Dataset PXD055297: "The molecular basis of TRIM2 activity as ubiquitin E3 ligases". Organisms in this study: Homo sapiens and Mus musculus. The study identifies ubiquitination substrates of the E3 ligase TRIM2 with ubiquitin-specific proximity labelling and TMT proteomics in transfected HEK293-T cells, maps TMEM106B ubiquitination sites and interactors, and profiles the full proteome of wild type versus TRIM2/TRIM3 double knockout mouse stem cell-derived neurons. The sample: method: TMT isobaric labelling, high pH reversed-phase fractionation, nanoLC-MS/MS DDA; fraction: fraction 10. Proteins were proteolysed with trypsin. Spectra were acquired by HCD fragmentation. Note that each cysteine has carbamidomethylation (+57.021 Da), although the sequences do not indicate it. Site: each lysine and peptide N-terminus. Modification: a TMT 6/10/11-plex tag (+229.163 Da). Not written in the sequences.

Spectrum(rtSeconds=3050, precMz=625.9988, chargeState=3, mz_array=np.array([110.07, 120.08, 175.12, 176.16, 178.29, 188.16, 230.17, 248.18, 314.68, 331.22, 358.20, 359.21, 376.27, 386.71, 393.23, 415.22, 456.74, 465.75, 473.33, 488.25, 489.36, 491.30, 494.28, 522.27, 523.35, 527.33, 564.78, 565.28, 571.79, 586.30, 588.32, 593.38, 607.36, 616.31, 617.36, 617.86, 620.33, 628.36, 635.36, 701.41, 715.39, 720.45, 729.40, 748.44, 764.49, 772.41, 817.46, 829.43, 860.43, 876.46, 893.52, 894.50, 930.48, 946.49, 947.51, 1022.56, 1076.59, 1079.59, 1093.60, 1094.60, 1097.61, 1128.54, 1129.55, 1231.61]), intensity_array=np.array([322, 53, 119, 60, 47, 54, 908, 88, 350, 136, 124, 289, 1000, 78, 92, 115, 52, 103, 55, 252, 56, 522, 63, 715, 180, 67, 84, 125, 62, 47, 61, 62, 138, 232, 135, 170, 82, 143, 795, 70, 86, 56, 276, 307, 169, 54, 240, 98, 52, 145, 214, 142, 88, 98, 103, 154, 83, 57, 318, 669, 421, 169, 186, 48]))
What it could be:
1) YELIS(-h2o)ETGGSHDK 0.85
Molecular formula: C77[13C]8H132N18[15N]2O27
Intensity explained: 56%
Bond coverage: 12 of 12
Measured neutral mass: 1874.975 Da
Order taken from the database: none
Labelled peaks: y1 at 376.27, tag ion at 230.17, b3 at 635.36, b2 at 522.27, y2 at 491.30, y3++ at 314.68, imm(H) at 110.07, b4 at 748.44, b5 at 817.46, y9 isotope at 1129.55, y9 at 1128.54, y3 at 628.36, a3 at 607.36, y4++ at 358.20, y6++ at 415.22, y7++ at 465.75, y6 at 829.43, b1 at 393.23, y7 at 930.48, y4 at 715.39, y9++ at 564.78, y5++ at 386.71, a2 at 494.28, a4 at 720.45, y5 at 772.41, y7-H2O++ at 456.74